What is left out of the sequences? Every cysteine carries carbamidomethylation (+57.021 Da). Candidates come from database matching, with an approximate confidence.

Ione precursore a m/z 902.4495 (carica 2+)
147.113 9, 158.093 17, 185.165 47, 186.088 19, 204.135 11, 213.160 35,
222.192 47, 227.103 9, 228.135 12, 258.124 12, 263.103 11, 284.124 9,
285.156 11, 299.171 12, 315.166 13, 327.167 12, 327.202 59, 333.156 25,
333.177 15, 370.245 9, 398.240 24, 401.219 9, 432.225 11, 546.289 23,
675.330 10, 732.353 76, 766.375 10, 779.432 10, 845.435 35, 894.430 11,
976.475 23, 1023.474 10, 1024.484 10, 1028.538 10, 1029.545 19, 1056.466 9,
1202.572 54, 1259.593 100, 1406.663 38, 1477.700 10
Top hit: VINAFGPEMIGENVEGK
Est. probability: 99%
Mods: none
Formula: C79H126N20O26S
Calculated monoisotopic mass: 1802.8873 Da
Precursor mass error: -1.6 ppm
Share of listed intensity explained: 77%
Bonds covered: 13 of 16
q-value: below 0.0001
Source protein: PsbP C-terminal domain-containing protein (KK1_009132, A0A151TSA0)
Protein positions: 191-207
Taxon: Cajanus cajan
Neutral mass: 1802.884 Da
Order not fixed by the main ion series: V1-I2, P7-E8, N13-V14
Interpreted peaks:
m/z 147.113: y1
m/z 204.135: y2
m/z 333.177: y3
m/z 546.289: y5
m/z 675.330: y6
m/z 732.353: y7
m/z 845.435: y8
m/z 976.475: y9
m/z 1202.572: y11
m/z 1259.593: y12
m/z 1406.663: y13
m/z 1477.700: y14
m/z 213.160: b2
m/z 327.202: b3
m/z 398.240: b4
m/z 315.166: y3-H2O
m/z 185.165: a2
m/z 370.245: a4
m/z 158.093: internal-NA-CO
m/z 186.088: internal-NA
m/z 227.103: internal-PE
m/z 228.135: internal-IN
m/z 284.124: internal-GPE
m/z 299.171: internal-INA
m/z 333.156: internal-NAF

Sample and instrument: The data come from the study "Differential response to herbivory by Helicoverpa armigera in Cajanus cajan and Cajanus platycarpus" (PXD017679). Derived from Cajanus cajan. Conditions of this sample: material: leaf. enzyme=trypsin. The mass spectrometer used for acquisition was Q Exactive HF.